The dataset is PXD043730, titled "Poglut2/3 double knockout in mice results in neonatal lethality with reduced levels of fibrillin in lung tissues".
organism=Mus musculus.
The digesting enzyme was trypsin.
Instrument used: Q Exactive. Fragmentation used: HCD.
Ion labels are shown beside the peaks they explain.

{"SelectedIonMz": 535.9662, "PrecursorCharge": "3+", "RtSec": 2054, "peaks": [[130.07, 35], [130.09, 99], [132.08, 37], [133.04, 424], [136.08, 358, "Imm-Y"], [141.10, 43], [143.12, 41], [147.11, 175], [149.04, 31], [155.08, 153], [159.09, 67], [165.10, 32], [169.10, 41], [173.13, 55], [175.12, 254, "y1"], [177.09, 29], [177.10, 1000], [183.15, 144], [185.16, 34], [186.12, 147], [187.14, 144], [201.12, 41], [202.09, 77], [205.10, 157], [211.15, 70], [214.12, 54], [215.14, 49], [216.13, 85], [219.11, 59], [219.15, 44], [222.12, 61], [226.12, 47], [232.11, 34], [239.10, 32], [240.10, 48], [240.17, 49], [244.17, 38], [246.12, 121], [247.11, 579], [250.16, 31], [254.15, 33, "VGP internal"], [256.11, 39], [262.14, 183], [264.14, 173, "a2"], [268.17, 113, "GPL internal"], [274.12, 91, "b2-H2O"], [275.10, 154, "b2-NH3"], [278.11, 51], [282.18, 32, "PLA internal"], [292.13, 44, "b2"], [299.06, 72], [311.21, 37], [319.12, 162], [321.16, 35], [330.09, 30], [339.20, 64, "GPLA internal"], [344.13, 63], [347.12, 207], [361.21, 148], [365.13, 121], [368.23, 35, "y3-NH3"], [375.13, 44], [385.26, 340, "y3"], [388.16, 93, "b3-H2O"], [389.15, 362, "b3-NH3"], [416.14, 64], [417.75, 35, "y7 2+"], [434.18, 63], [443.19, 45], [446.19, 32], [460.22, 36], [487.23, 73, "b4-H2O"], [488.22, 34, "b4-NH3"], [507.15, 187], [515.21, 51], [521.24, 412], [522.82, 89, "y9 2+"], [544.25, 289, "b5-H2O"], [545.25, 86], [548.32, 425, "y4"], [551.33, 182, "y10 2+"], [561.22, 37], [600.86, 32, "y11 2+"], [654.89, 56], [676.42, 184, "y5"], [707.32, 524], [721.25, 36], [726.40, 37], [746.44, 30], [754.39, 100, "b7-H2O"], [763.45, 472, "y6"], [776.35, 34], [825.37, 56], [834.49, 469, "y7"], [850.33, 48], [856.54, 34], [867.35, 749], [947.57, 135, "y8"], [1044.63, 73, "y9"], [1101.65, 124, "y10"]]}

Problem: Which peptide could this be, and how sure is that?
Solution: QYNVGPLASKYPLR (99%)
Likely interfering peptide: GFC[Carbamidomethyl]WC[Carbamidomethyl]VDK, charge 2, m/z 536.22; its peaks: y1 147.11, b2 205.10, y2 262.14, y3 361.21, b3 365.13, y4 521.24, y5 707.32, y6 867.35